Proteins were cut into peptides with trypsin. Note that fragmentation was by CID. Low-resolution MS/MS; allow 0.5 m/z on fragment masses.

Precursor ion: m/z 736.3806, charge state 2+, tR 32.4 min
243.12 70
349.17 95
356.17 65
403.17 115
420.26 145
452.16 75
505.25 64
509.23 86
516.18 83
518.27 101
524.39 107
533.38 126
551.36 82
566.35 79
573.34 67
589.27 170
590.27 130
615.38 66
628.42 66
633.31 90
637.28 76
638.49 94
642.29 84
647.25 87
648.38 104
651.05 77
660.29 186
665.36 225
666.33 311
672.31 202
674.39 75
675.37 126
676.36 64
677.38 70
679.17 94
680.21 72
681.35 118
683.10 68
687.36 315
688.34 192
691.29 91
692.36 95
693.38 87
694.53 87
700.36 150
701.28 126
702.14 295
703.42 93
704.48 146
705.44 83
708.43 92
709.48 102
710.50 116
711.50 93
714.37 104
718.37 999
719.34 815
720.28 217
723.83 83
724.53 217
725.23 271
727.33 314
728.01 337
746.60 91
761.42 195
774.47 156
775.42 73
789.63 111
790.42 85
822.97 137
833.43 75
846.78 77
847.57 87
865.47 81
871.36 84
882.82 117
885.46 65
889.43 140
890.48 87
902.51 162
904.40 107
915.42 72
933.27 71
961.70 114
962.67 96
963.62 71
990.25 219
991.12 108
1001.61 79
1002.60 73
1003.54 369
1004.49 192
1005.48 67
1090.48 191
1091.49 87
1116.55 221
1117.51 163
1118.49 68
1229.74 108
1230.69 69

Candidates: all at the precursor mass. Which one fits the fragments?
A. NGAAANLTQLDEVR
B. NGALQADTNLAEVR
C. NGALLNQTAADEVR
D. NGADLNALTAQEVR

C, that is, NGALLNQTAADEVR. Tally of matched b and y ions: 7 for A, 10 for B, 15 for C and 8 for D.

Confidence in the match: 0.99
Marked peaks:
y9 1003.54
p-18^2 727.33
y10 1116.55
y7 761.42
y9 13C 1004.49
y6 660.29
y5 589.27
y10 13C 1117.51
y8 889.43
y3 403.17
y11 1229.74
y4 518.27
y8 13C 890.48
b9-18 865.47
b6-17 566.35
y12^2 651.05
b5-17 452.16
b3 243.12
y11 13C 1230.69
y11^2 615.38
b4 356.17